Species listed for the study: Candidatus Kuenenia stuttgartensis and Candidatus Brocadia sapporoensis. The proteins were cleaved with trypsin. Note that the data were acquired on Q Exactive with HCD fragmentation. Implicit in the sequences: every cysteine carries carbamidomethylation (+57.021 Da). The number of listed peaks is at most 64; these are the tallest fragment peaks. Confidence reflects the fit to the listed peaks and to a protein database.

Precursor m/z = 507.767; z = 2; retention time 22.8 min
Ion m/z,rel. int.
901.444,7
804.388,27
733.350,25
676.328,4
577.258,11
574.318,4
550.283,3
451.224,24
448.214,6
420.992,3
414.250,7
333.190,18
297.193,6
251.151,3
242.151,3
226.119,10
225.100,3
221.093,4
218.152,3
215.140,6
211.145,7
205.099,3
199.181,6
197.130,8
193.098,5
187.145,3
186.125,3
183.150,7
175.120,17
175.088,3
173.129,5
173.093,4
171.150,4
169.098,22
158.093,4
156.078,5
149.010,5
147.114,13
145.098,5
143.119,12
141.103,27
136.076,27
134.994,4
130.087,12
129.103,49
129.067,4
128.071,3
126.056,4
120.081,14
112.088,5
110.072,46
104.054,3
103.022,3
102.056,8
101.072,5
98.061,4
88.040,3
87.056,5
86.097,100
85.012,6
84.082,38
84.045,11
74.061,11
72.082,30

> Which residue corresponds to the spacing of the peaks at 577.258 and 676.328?
Gap 99.070: valine (V), residue mass 99.068.

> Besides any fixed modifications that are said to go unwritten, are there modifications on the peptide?
No, none to report.

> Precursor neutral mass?
Taking the proton mass 1.00728 off the m/z and then multiplying by 2 gives 1013.519 Da.

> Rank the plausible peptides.
- IPAGVEDGTR | near certain

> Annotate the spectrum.
ion	m/z
immonium V	72.082
immonium T	74.061
immonium E-H2O	84.045
immonium L/I	86.097
immonium D	88.040
immonium E	102.056
immonium R-NH3	112.088
y1-NH3	158.093
y1	175.120
a2	183.150
b2	211.145
internal PAG	226.119
y3	333.190
y4	448.214
y9++	451.224
y5	577.258
y6	676.328
y7	733.350
y8	804.388
y9	901.444

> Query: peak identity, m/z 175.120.
The m/z 175.120 peak is y1, meaning the last residue (R), charge 1+.

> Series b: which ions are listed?
b2.